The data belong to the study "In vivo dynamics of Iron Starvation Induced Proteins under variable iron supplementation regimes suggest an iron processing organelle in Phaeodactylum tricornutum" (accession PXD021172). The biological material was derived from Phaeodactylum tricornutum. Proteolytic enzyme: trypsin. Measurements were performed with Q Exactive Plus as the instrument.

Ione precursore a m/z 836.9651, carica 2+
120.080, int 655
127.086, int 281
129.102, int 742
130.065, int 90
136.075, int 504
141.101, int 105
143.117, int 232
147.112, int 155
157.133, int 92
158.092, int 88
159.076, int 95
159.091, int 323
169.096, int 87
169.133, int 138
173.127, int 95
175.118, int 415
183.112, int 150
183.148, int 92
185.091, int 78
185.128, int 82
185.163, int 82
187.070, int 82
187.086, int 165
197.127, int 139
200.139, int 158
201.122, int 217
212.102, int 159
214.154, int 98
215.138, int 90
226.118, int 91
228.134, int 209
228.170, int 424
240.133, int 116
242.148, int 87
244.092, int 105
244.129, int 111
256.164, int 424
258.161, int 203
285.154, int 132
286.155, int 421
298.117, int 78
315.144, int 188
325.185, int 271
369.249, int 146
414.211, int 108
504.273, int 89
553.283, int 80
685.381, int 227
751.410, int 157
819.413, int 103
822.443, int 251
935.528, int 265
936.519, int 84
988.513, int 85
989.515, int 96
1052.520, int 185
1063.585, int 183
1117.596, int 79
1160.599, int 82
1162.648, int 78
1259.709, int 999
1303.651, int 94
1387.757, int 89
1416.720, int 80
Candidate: VWQPVQLAFTNTLR [confident]
Chemical formula: C78H121N21O20; Monoisotopic mass: 1671.9097 Da; Share of listed intensity explained: 39%; Neutral mass: 1671.916 Da
Labelled peaks:
120.080, int 655 imm. F
127.086, int 281 ?
129.102, int 742 ?
130.065, int 90 ?
136.075, int 504 ?
141.101, int 105 ?
143.117, int 232 ?
147.112, int 155 ?
157.133, int 92 ?
158.092, int 88 y1-17
159.076, int 95 ?
159.091, int 323 imm. W
169.096, int 87 ?
169.133, int 138 ?
173.127, int 95 ?
175.118, int 415 y1
183.112, int 150 ?
183.148, int 92 ?
185.091, int 78 ?
185.128, int 82 ?
185.163, int 82 ?
187.070, int 82 ?
187.086, int 165 ?
197.127, int 139 ?
200.139, int 158 ?
201.122, int 217 ?
212.102, int 159 ?
214.154, int 98 ?
215.138, int 90 ?
226.118, int 91 ?
228.134, int 209 ?
228.170, int 424 ?
240.133, int 116 ?
242.148, int 87 ?
244.092, int 105 ?
244.129, int 111 ?
256.164, int 424 ?
258.161, int 203 a2
285.154, int 132 ?
286.155, int 421 b2
298.117, int 78 ?
315.144, int 188 ?
325.185, int 271 QPV internal
369.249, int 146 ?
414.211, int 108 b3
504.273, int 89 ?
553.283, int 80 ?
685.381, int 227 y12-18(2+)
751.410, int 157 y6
819.413, int 103 ?
822.443, int 251 y7
935.528, int 265 y8
936.519, int 84 ?
988.513, int 85 ?
989.515, int 96 ?
1052.520, int 185 ?
1063.585, int 183 y9
1117.596, int 79 ?
1160.599, int 82 ?
1162.648, int 78 y10
1259.709, int 999 y11
1303.651, int 94 ?
1387.757, int 89 y12
1416.720, int 80 ?